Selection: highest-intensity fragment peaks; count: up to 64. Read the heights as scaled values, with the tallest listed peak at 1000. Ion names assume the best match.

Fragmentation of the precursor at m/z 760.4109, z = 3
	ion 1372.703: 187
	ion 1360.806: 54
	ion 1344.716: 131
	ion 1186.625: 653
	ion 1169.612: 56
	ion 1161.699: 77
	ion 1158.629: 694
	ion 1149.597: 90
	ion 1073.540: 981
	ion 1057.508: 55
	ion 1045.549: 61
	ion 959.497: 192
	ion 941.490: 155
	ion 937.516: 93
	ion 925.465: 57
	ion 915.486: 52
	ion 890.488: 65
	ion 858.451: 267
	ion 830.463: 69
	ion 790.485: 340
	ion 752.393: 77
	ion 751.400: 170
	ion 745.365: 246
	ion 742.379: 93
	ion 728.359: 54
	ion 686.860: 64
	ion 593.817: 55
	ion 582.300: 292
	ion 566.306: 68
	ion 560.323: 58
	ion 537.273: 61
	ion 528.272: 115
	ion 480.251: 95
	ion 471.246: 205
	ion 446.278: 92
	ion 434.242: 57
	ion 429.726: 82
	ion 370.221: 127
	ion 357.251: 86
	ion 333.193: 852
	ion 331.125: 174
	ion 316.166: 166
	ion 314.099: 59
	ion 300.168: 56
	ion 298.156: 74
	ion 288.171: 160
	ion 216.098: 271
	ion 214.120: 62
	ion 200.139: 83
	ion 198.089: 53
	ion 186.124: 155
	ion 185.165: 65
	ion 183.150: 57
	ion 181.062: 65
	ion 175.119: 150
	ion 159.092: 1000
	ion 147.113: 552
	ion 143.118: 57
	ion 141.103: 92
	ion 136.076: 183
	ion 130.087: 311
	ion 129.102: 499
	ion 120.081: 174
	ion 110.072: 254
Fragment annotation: y1 +K at 147.113, y3 +PL at 357.251, y8 at 790.485, y12 at 1161.699, y14 +AQ at 1360.806, b2 +SQ at 216.098, b3 +D at 331.125, b15++ at 745.365, y1-H2O at 129.102, y1-NH3 at 130.087, b2-H2O at 198.089, b3-NH3 at 314.099, int(PPPAA) at 434.242, F immonium at 120.081
Candidate: SQDFAAEVAAQTAAKPPPAAPLK (probable, 90%)
Mods: none; Molecular formula: C102H163N27O32; Monoisotopic mass: 2278.1957 Da; Intensity explained: 25%; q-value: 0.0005; Protein's organism: Triticum aestivum; Precursor neutral mass: 2278.211 Da
Probably co-isolated: NVRPDYLTNIWK (2+), giving b2 at 214.120, y2 at 333.193, b3 at 370.221, y3 at 446.278, y4 at 560.323, b5 at 582.300, b7 at 858.451, y7 at 937.516, b8 at 959.497, b9 at 1073.540, y9 at 1149.597, b10 at 1186.625, b11 at 1372.703

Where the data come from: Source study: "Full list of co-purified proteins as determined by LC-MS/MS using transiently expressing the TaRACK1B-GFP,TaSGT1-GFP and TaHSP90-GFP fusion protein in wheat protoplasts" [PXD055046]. The sample analysed here came from Triticum aestivum. Sample conditions: material: protoplasts; genotype: transient expression of TaSGT1-GFP; treatment: bait TaSGT1-GFP; time: 16 h after transfection; extract: immunoprecipitation eluate. The proteins were cleaved with trypsin. Fragment ions were generated by HCD.